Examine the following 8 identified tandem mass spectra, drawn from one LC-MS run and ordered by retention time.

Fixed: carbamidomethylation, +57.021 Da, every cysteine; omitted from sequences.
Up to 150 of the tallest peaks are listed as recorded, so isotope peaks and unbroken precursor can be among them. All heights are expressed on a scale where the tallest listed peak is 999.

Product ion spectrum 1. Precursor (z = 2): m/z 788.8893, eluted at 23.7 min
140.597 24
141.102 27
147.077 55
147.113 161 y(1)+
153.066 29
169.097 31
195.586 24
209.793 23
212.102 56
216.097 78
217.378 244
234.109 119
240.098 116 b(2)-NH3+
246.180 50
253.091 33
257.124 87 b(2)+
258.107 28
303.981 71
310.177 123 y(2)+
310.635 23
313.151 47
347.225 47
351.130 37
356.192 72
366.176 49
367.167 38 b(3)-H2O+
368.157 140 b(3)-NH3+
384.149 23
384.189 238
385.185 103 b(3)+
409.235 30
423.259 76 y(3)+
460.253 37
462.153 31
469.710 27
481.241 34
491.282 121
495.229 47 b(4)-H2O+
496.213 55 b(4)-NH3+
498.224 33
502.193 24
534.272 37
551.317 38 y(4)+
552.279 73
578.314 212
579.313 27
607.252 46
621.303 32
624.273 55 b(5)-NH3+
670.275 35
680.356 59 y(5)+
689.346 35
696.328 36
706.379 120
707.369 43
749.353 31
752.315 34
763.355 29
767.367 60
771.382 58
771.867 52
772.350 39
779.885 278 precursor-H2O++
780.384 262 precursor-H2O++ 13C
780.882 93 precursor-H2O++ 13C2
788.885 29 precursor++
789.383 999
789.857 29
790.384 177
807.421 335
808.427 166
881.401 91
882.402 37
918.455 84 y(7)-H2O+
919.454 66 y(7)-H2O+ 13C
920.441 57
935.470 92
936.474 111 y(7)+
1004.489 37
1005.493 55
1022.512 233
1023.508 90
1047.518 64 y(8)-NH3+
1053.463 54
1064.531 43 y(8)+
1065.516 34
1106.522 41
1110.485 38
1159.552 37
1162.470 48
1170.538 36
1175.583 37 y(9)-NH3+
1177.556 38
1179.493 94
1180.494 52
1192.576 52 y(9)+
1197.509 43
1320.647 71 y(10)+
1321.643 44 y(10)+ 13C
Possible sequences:
  QQQQQQQEQLYK (prob. 99%)
PTMs: none | Cleavages seen: 9 of 11 | Protein: Proline rich coiled-coil 2B (PRRC2B, A0AAA9RT60) | Measured neutral mass: 1575.764 Da
Another precursor seems to contribute: APNTPASGANGDGSM(ox)SQTQSGSTVK [z=3] - b(2)+ 169.097, y(2)+ 246.180, y(3)+ 347.225, b(4)+ 384.189, b(5)+ 481.241, y(5)+ 491.282, b(6)+ 552.279, y(6)+ 578.314, b(8)+ 696.328, b(9)+ 767.367, y(8)+ 807.421, y(9)+ 935.470, y(10)+ 1022.512, b(12)+ 1053.463, b(13)+ 1110.485, b(14)+ 1197.509

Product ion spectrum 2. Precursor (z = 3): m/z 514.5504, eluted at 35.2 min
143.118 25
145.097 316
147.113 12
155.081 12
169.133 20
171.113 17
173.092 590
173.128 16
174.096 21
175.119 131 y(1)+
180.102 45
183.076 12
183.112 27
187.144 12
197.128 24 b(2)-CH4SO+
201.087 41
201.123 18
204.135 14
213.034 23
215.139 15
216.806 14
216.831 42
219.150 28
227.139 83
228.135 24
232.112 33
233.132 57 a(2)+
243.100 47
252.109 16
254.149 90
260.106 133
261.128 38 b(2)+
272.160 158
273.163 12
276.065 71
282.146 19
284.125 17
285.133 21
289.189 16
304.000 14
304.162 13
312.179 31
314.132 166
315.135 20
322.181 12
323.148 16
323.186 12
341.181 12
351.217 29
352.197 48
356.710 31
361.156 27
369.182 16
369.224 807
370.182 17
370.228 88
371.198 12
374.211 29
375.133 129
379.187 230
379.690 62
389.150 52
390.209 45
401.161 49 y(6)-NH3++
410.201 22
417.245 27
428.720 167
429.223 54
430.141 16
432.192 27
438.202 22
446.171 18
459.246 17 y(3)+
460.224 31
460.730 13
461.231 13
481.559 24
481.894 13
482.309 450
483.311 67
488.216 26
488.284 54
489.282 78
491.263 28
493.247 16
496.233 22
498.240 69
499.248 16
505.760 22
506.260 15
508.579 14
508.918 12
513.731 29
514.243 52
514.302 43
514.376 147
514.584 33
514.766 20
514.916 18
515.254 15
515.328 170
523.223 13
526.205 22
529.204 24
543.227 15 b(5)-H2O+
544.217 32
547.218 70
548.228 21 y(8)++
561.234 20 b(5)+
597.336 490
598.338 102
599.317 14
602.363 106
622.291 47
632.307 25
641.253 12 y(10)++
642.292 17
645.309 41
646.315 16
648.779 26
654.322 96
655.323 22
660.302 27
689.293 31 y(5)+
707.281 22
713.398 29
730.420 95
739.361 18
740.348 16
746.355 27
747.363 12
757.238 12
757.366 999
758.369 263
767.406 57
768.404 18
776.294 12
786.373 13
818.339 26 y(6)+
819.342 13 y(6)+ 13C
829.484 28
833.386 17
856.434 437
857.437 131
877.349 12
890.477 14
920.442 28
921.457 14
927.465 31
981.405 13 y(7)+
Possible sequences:
  LM(ox)ADNYEDDHFR (prob. 90%)
PTMs: oxidation on M2 | Cleavages seen: 7 of 11 | Protein: ELKS/RAB6-interacting/CAST family member 1 (ERC1, A0A3Q1NKD1) | Measured neutral mass: 1540.629 Da
Another precursor seems to contribute: TAVCDIPPR [z=2] - b(2)+ 173.092, b(3)+ 272.160, y(3)+ 369.224, b(4)+ 432.192, y(4)+ 482.309, b(5)+ 547.218, y(5)+ 597.336, b(6)+ 660.302, y(6)+ 757.366, y(7)+ 856.434, y(8)+ 927.465

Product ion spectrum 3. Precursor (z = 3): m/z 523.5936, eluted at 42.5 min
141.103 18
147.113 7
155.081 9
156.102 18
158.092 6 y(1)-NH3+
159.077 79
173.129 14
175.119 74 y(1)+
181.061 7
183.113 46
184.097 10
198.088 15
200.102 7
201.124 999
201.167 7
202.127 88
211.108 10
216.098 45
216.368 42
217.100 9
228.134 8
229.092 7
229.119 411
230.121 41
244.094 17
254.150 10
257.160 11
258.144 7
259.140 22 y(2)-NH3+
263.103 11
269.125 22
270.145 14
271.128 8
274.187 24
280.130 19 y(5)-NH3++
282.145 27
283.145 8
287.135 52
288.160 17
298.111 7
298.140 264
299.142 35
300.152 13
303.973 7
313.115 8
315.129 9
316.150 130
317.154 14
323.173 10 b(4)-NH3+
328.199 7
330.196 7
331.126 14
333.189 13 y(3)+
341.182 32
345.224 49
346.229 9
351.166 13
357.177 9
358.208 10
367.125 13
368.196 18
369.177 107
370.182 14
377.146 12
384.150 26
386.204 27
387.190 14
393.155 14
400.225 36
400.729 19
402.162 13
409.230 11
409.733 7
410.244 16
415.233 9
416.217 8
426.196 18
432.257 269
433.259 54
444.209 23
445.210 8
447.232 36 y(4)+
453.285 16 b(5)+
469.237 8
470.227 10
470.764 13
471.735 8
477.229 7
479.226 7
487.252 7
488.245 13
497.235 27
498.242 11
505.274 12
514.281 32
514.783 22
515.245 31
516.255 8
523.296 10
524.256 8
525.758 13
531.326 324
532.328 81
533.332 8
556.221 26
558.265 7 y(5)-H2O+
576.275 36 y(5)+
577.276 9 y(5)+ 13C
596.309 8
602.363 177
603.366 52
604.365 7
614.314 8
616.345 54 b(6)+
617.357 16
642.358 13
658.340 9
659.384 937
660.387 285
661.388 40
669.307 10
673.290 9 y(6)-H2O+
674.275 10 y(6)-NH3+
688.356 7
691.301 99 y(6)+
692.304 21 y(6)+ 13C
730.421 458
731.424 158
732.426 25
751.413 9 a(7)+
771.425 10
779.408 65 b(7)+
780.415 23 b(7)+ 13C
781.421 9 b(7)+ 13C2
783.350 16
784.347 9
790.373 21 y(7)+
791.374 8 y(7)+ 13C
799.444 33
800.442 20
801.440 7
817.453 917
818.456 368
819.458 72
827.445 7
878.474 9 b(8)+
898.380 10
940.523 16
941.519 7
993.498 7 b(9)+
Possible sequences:
  KGPGLYYVDENGTR (prob. 90%)
PTMs: none | Cleavages seen: 8 of 13 | Measured neutral mass: 1567.759 Da
Another precursor seems to contribute: DLSAGAVSAVR [z=2] - b(2)+ 229.119, y(2)+ 274.187, b(3)+ 316.150, y(3)+ 345.224, b(4)+ 387.190, y(4)+ 432.257, b(5)+ 444.209, b(6)+ 515.245, y(5)+ 531.326, y(6)+ 602.363, b(7)+ 614.314, y(7)+ 659.384, y(8)+ 730.421, y(9)+ 817.453

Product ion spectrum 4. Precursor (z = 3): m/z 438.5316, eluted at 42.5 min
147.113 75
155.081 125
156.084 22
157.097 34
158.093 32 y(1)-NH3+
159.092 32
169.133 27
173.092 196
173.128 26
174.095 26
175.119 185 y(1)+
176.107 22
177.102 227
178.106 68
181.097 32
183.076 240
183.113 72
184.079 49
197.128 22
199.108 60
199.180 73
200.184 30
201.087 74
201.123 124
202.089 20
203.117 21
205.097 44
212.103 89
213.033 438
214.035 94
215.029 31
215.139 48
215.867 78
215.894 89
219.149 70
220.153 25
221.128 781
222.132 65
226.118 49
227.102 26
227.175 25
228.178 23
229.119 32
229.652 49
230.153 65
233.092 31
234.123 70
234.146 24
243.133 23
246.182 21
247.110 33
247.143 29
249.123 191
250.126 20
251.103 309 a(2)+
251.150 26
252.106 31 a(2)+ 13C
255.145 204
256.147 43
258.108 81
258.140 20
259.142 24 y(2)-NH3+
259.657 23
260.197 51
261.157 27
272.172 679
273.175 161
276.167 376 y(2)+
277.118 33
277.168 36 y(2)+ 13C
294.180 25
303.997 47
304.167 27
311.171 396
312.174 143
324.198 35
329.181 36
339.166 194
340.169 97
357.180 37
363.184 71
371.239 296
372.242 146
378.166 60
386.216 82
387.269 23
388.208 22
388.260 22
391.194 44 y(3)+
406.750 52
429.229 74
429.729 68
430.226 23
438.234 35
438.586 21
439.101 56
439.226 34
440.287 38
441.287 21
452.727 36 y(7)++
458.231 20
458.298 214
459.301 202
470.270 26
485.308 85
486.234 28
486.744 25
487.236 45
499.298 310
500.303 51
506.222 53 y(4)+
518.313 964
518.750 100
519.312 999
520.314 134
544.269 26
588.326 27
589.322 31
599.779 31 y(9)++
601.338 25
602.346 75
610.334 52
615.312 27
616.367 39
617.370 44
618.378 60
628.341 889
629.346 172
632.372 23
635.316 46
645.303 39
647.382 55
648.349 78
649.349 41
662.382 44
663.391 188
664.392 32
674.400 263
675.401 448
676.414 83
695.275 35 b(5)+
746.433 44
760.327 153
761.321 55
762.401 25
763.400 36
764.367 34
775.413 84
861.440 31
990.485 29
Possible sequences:
  DYMRELDDTR (prob. 90%)
PTMs: none | Cleavages seen: 7 of 9 | Measured neutral mass: 1312.573 Da
Another precursor seems to contribute: TFEINPR [z=2] - b(2)+ 249.123, y(2)+ 272.172, b(3)+ 378.166, y(3)+ 386.216, y(4)+ 499.298, y(5)+ 628.341, y(6)+ 775.413

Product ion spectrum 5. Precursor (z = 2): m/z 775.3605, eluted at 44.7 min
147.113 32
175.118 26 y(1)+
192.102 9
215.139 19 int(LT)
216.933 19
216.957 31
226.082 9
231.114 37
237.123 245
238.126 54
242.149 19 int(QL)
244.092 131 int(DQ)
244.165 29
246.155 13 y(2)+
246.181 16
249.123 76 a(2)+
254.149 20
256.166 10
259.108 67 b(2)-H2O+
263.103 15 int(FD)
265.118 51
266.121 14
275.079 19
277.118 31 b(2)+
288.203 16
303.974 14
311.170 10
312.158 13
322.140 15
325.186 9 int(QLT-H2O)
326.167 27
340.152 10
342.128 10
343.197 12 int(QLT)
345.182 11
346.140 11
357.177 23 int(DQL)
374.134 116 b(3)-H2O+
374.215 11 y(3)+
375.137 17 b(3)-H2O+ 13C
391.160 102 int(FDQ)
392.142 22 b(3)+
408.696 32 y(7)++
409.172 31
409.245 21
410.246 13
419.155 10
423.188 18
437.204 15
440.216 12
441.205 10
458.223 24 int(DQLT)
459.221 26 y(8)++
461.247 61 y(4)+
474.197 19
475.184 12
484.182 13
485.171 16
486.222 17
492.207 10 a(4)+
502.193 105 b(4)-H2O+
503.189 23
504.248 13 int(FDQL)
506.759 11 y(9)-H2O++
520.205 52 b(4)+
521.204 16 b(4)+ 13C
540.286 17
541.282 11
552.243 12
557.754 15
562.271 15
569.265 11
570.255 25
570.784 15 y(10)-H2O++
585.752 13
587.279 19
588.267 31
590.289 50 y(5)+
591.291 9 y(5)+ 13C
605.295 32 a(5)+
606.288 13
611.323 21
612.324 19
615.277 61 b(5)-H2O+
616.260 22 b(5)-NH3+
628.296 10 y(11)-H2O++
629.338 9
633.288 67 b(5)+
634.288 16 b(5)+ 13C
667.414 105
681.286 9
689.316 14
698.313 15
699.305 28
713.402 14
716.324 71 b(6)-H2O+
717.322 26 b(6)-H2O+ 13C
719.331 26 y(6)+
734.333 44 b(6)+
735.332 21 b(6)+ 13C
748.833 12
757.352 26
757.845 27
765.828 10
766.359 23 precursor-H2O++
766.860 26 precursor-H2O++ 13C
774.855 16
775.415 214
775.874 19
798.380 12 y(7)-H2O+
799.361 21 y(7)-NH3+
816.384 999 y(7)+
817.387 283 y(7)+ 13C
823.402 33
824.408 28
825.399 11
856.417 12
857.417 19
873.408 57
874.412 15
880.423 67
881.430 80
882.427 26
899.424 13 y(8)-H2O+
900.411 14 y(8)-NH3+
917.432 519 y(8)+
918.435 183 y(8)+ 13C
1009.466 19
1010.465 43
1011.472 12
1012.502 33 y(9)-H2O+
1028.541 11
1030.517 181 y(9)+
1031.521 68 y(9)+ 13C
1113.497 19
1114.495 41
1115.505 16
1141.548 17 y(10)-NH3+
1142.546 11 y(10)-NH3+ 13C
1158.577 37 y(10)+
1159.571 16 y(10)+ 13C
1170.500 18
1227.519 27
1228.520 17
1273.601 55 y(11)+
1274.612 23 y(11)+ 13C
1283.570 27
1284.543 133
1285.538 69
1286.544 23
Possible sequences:
  EFDQLTPEESQAR (prob. 99%)
PTMs: none | Cleavages seen: 11 of 12 | Protein: Reticulocalbin-3 (RCN3, Q2KJ39) | Measured neutral mass: 1548.706 Da
Another precursor seems to contribute: TYGGCEGPDAMYVK [z=2] - y(1)+ 147.113, y(2)+ 246.181, b(2)+ 265.118, b(3)+ 322.140, y(3)+ 409.245, y(4)+ 540.286, y(5)+ 611.323, y(7)+ 823.402, y(8)+ 880.423, y(9)+ 1009.466

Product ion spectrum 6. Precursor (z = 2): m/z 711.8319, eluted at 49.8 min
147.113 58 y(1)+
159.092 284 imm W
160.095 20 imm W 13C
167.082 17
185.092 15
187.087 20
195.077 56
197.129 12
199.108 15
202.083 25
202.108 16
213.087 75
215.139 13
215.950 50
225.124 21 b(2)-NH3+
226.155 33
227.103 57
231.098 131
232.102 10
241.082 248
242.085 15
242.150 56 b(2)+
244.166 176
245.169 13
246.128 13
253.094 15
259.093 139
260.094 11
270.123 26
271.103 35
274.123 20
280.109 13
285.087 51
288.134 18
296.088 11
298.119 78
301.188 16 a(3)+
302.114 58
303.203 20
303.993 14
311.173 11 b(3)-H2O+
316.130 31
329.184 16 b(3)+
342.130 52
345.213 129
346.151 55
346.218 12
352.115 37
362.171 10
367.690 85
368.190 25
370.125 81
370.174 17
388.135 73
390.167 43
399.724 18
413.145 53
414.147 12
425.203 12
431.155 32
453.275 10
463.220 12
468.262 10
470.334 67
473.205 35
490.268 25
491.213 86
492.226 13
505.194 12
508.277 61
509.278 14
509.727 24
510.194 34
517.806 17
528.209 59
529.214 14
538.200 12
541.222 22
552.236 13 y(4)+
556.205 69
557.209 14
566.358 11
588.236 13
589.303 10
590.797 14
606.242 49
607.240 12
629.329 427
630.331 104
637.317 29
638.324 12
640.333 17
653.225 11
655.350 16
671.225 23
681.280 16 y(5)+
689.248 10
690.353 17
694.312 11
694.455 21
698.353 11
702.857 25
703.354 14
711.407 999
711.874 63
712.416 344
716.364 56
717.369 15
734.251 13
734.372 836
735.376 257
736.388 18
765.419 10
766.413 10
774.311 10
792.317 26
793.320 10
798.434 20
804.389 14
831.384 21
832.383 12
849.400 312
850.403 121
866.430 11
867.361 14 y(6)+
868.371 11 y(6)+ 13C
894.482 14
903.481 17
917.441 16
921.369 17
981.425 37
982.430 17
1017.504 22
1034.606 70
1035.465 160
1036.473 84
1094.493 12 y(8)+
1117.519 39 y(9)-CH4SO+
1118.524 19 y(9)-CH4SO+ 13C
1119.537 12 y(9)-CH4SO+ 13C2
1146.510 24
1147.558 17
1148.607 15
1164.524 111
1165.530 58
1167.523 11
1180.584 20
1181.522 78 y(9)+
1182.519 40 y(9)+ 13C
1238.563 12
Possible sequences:
  IQSLNWEEM(ox)EK (prob. 90%)
PTMs: oxidation on M9 | Cleavages seen: 6 of 10 | Protein: Proteasome assembly chaperone 2 (PSMG2, Q2NL24) | Measured neutral mass: 1421.649 Da
Another precursor seems to contribute: EEEWDPEYTPK [z=2] - y(2)+ 244.166, b(2)+ 259.093, y(3)+ 345.213, b(3)+ 388.135, y(4)+ 508.277, b(5)+ 689.248, y(6)+ 734.372, y(7)+ 849.400, y(9)+ 1164.524

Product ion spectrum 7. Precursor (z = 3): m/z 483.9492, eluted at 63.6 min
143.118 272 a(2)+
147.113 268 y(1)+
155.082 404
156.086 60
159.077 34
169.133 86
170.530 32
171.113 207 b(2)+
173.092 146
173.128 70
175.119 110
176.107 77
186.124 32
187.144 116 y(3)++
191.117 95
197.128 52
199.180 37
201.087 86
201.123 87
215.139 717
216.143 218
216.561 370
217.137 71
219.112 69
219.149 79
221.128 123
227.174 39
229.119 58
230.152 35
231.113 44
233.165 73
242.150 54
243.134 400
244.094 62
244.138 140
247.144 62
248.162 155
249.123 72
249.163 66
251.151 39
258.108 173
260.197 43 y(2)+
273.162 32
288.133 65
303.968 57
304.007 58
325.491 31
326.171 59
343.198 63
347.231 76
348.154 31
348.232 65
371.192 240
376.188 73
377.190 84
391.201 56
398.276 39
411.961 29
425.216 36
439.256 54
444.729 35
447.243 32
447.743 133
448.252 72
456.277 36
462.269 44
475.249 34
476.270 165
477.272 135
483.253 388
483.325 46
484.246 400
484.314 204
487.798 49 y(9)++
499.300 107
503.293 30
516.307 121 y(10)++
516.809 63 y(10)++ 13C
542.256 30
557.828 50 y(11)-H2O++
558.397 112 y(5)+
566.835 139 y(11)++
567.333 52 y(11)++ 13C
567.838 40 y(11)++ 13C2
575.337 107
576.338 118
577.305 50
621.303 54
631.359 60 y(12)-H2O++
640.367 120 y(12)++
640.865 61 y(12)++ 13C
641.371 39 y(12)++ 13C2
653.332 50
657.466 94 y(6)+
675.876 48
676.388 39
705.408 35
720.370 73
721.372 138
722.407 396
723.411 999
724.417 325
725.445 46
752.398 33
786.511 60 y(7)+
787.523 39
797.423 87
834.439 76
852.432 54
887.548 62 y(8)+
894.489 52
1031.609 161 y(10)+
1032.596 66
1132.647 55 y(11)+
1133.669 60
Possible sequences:
  VAFTGSTEVGKLIK (prob. 99%)
PTMs: none | Cleavages seen: 11 of 13 | Protein: Aldehyde dehydrogenase 1A1 (ALDH1A1, P48644) | Measured neutral mass: 1448.826 Da

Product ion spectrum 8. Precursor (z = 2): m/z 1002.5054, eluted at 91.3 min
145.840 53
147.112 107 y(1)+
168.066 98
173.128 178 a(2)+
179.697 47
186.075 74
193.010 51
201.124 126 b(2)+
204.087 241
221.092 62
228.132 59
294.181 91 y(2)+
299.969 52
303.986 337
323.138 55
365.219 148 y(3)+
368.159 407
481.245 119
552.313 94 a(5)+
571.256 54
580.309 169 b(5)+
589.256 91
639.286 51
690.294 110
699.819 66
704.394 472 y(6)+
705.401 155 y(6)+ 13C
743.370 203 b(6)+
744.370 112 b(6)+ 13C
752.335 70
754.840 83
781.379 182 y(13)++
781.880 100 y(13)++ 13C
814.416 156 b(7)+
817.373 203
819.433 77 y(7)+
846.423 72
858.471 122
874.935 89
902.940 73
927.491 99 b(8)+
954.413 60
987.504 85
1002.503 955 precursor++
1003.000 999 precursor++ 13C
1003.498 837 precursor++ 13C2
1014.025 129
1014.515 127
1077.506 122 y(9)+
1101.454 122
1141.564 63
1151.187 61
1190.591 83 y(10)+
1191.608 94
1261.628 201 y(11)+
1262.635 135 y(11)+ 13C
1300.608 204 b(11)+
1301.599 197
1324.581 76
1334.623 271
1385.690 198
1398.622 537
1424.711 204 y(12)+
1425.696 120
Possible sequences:
  TVLEHYALEEDPLEAFK (prob. 99%)
PTMs: none | Cleavages seen: 11 of 16 | Protein: Mitochondrial import inner membrane translocase subunit TIM50 (TIMM50, Q3SZB3) | Measured neutral mass: 2002.996 Da

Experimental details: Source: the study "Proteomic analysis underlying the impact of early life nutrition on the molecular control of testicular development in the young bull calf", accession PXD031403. Sample: Bos taurus. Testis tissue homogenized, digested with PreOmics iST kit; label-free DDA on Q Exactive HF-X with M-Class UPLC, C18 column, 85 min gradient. Experimental condition: material: testes parenchyma. Protein cleavage by trypsin. Fragmentation mode: HCD.